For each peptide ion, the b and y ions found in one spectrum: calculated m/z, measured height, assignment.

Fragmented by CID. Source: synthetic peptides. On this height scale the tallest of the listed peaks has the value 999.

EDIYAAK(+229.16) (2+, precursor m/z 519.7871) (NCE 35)
245.077 100 b2
341.210 80 y4^2
358.161 230 b3
376.276 849 y1
397.752 80 y5^2
447.313 999 y2
592.261 360 b5
663.298 240 b6
681.413 519 y4
794.497 30 y5

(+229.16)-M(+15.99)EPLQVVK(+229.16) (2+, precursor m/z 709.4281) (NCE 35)
376.276 490 y1
377.206 180 b1
456.808 10 y6^2
475.344 300 y2
506.248 460 b2
574.413 180 y3
603.301 20 b3
702.471 110 y4
716.385 30 b4
815.555 20 y5
844.444 160 b5
912.608 999 y6
943.512 170 b6
1041.651 230 y7
1042.580 370 b7

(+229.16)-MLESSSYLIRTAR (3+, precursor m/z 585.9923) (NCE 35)
175.119 112 y1
246.156 34 y2
252.156 11 y4^2
308.698 22 y5^2
347.204 180 y3
361.211 202 b1
365.240 67 y6^2
446.772 90 y7^2
474.295 202 b2
490.288 112 y8^2
503.305 67 y4
533.804 34 y9^2
577.320 999 y10^2
603.337 561 b3
616.389 90 y5
641.841 247 y11^2
690.369 180 b4
698.383 640 y12^2
705.387 281 b10^2
729.473 213 y6
755.910 202 b11^2
777.401 393 b5
791.429 123 b12^2
864.433 292 b6
892.536 22 y7
979.568 22 y8
1027.497 168 b7
1140.581 79 b8
1253.665 22 b9

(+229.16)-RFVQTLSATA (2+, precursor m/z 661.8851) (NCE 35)
191.103 10 y2
386.271 40 b1
431.261 110 b5^2
462.256 10 y5
487.803 230 b6^2
531.319 669 b7^2
533.340 70 b2
563.304 80 y6
566.837 779 b8^2
617.361 999 b9^2
632.408 160 b3
691.362 10 y7
760.467 100 b4
790.430 20 y8
861.514 50 b5
974.598 130 b6
1061.630 70 b7
1132.668 120 b8

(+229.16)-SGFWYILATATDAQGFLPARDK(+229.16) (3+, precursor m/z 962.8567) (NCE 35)
376.276 333 y1
408.250 61 y5^2
464.793 91 y6^2
491.303 61 y2
521.292 61 b3
538.327 61 y7^2
566.837 91 y8^2
630.867 61 y9^2
647.404 30 y3
666.385 999 y10^2
707.371 212 b4
718.441 91 y4
723.899 61 y11^2
774.423 151 y12^2
809.941 91 y13^2
815.494 333 y5
860.465 212 y14^2
870.435 394 b5
895.984 394 y15^2
928.578 242 y6
952.526 212 y16^2
983.519 303 b6
1009.068 212 y17^2
1075.646 91 y7
1090.599 242 y18^2
1096.603 303 b7
1132.668 212 y8
1167.640 182 b8
1183.639 91 y19^2
1198.634 61 b20^2
1256.147 303 b21^2
1257.173 999 y20^2
1260.726 121 y9
1268.688 91 b9
1285.684 30 y21^2
1331.763 121 y10
1339.725 61 b10
1446.790 61 y11
1547.838 30 y12
1555.799 182 b12

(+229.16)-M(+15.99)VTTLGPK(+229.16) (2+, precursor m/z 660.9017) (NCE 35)
372.744 20 y5^2
376.276 190 y1
377.206 320 b1
473.328 410 y2
476.274 180 b2
530.350 999 y3
577.322 100 b3
643.434 609 y4
678.369 90 b4
744.482 230 y5
791.453 390 b5
845.529 420 y6
848.475 280 b6
944.598 340 y7
945.528 250 b7

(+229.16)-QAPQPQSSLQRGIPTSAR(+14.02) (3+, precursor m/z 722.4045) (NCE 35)
358.229 280 b1
429.266 270 b2
526.319 20 b3
545.304 160 y5
556.830 10 y10^2
600.346 20 y11^2
643.862 20 y12^2
654.377 410 b4
658.388 40 y6
707.892 100 y13^2
715.410 480 y7
725.902 20 b11^2
754.413 60 b12^2
756.418 170 y14^2
810.955 220 b13^2
820.447 30 y15^2
868.974 999 y16^2
871.511 20 y8
879.489 50 b6
904.492 579 y17^2
910.005 20 b15^2
953.521 140 b16^2
966.521 40 b7
989.039 120 b17^2
1053.553 20 b8
1166.637 30 b9
1294.695 20 b10

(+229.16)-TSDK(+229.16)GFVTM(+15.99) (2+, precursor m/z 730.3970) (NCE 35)
267.101 30 y2
331.218 50 b1
418.250 20 b2
445.771 70 b4^2
474.282 40 b5^2
533.277 859 b3
547.816 509 b6^2
565.292 40 y8^2
597.350 999 b7^2
647.874 749 b8^2
890.535 30 b4
927.517 410 y6
947.556 20 b5
1042.544 20 y7
1094.625 50 b6
1129.576 50 y8
1193.693 90 b7
1294.741 20 b8

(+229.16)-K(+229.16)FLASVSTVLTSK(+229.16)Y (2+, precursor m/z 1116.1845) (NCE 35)
539.339 240 y2
564.329 30 y8^2
587.428 549 b1
596.379 60 b7^2
613.863 40 y9^2
626.371 370 y3
646.903 60 b8^2
657.379 20 y10^2
696.437 110 b9^2
727.419 470 y4
734.497 420 b2
749.440 20 y12^2
752.979 80 b10^2
803.503 40 b11^2
822.974 30 y13^2
840.503 659 y5
847.019 70 b12^2
847.581 509 b3
918.618 589 b4
939.571 200 y6
1005.650 410 b5
1025.648 999 b13^2
1040.619 240 y7
1104.718 140 b6
1127.651 360 y8
1191.750 220 b7
1226.719 230 y9
1292.798 200 b8
1313.751 519 y10
1384.788 440 y11
1391.866 370 b9
1497.873 230 y12
1504.950 420 b10
1605.998 180 b11
1644.941 370 y13
1693.030 80 b12

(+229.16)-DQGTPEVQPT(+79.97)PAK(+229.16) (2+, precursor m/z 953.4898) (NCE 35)
345.197 200 b1
376.276 529 y1
447.313 60 y2
473.256 90 b2
475.749 20 y6^2
530.277 50 b3
544.366 999 y3
589.805 10 y8^2
631.325 280 b4
638.331 20 y9^2
717.366 30 y11^2
725.380 270 y4
728.378 30 b5
781.395 20 y12^2
822.432 240 y5
857.420 220 b6
956.489 60 b7
1049.559 20 y7
1084.547 569 b8
1178.602 90 y8
1275.655 100 y9
1362.614 20 b10
1376.702 90 y10
1433.724 50 y11
1459.667 10 b11
1530.704 50 b12
1561.782 30 y12

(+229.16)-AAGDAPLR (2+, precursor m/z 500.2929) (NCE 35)
175.119 50 y1
301.207 30 b1
372.244 30 b2
385.256 30 y3
429.266 20 b3
456.293 949 y4
544.293 999 b4
571.320 20 y5
615.330 120 b5
628.341 20 y6
699.378 40 y7
712.383 10 b6
825.467 70 b7

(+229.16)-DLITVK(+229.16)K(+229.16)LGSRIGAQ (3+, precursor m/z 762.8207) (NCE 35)
275.135 73 y3
345.197 454 b1
388.219 73 y4
458.281 363 b2
544.320 91 y5
564.873 91 b6^2
571.365 327 b3
579.861 91 y9^2
631.352 127 y6
672.413 163 b4
688.374 454 y7
743.502 763 b7^2
771.481 91 b5
800.044 291 b8^2
801.458 345 y8
808.025 218 y11^2
828.555 145 b9^2
858.548 690 y12^2
872.071 145 b10^2
915.090 545 y13^2
950.122 127 b11^2
971.633 999 y14^2
1006.664 73 b12^2
1035.174 163 b13^2
1070.693 327 b14^2
1128.739 54 b6
1158.716 127 y9
1515.974 18 y10